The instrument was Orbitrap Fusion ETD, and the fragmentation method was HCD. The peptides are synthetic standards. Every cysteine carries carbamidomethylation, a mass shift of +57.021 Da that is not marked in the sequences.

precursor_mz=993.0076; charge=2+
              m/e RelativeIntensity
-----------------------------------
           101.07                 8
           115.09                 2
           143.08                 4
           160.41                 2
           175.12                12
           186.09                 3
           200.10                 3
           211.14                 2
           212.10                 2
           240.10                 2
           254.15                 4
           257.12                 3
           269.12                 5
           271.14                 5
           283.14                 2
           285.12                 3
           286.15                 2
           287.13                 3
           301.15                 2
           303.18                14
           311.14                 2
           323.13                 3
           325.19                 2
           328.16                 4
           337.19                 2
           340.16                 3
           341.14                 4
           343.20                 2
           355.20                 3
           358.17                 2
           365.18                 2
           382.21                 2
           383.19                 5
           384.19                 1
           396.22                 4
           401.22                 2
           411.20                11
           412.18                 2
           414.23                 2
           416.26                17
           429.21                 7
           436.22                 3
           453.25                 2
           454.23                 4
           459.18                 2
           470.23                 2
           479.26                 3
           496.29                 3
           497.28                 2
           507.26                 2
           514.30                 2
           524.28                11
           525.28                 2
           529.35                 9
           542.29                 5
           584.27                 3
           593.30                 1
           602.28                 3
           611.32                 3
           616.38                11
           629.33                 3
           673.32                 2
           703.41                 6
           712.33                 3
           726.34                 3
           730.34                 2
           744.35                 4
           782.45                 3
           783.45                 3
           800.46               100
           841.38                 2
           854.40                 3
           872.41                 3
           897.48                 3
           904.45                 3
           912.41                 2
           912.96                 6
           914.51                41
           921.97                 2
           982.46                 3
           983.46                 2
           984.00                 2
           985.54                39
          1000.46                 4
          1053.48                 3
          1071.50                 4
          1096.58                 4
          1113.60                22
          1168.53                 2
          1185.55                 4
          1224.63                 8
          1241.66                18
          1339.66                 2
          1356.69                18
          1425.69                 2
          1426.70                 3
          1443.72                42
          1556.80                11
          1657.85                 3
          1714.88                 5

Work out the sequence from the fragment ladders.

The precursor's neutral mass is 1984.001 Da, given m/z 993.0076 and charge 2+.

The y ions, taken from the C-terminus, build up from water plus a proton (19.018):
y1 175.12: +156.10 = R
y2 303.18: +128.06 = Q
y3 416.26: +113.08 = L/I
y4 529.35: +113.09 = L/I
y5 616.38: +87.03 = S
y6 703.41: +87.03 = S
y7 800.46: +97.05 = P
y8 914.51: +114.05 = N
y9 985.54: +71.03 = A
y10 1113.60: +128.06 = Q
y11 1241.66: +128.06 = Q
y12 1356.69: +115.03 = D
y13 1443.72: +87.03 = S
y14 1556.80: +113.08 = L/I
y15 1657.85: +101.05 = T
y16 1714.88: +57.03 = G
From: last y ion; to: whole peptide (MH+); difference: 270.13 = a gap that fits N + R (order open)

b ions: N-terminus first, starting mass one proton (1.007):
b2 143.08: +142.07 = possibly A + A
b3 271.14: +128.06 = Q
b4 328.16: +57.02 = G
b5 429.21: +101.05 = T
b6 542.29: +113.08 = L/I
b7 629.33: +87.04 = S
b8 744.35: +115.02 = D
b9 872.41: +128.06 = Q
b10 1000.46: +128.05 = Q
b11 1071.50: +71.04 = A
b12 1185.55: +114.05 = N

Combined: [142.07]QGTLSDQQANPSSLLQR. These steps give only the mass of each gap. Mass does not tell L from I, so L stands for either.

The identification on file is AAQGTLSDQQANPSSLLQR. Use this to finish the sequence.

142.07: AA, 142.074 by calculation
Whole peptide: calculated 1983.997 Da, measured 1984.001.

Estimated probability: 0.99
Ion assignments: {"y1": 175.12, "y2": 303.18, "y3": 416.26, "y4": 529.35, "y5": 616.38, "y6": 703.41, "y7": 800.46, "y8": 914.51, "y9": 985.54, "y10": 1113.60, "y11": 1241.66, "y12": 1356.69, "y13": 1443.72, "y14": 1556.80, "y15": 1657.85, "y16": 1714.88, "y17++": 921.97, "b2": 143.08, "b3": 271.14, "b4": 328.16, "b5": 429.21, "b6": 542.29, "b7": 629.33, "b8": 744.35, "b9": 872.41, "b10": 1000.46, "b11": 1071.50, "b12": 1185.55, "y2-NH3": 286.15, "y7-H2O": 782.45, "y8-NH3": 897.48, "y10-NH3": 1096.58, "y11-NH3": 1224.63, "y12-NH3": 1339.66, "y13-NH3": 1426.70, "y17-H2O++": 912.96, "b4-NH3": 311.14, "b5-H2O": 411.20, "b5-NH3": 412.18, "b6-H2O": 524.28, "b7-H2O": 611.32, "b8-H2O": 726.34, "b9-H2O": 854.40, "b10-H2O": 982.46, "b12-NH3": 1168.53, "a2": 115.09, "a5": 401.22, "a6": 514.30, "precursor-H2O++": 984.00, "QG internal": 186.09, "AQ internal": 200.10, "NP internal": 212.10, "QQ internal": 257.12, "QGT-H2O internal": 269.12, "ANP internal": 283.14, "QGT internal": 287.13, "AQGT internal": 358.17, "SDQQ internal": 459.18, "immonium Q": 101.07, "b6-H2O iso1": 525.28, "b10-H2O iso1": 983.46}